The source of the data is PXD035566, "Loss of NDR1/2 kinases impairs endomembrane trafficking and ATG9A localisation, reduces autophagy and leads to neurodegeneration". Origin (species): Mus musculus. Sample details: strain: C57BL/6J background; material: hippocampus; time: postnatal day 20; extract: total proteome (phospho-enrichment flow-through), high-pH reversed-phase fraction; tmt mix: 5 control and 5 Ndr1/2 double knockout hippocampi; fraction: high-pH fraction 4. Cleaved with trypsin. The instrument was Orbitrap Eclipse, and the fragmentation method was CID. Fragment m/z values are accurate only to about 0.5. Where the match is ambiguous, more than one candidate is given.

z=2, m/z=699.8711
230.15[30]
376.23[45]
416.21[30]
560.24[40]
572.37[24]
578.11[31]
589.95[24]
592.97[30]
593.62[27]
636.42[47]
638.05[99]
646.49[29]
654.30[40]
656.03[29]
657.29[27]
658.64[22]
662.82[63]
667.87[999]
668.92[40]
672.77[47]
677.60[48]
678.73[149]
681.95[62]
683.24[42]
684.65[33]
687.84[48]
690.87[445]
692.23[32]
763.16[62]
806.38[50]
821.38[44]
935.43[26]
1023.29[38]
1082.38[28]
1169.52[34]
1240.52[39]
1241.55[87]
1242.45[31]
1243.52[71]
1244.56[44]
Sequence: no reliable match
Measured neutral mass: 1397.728 Da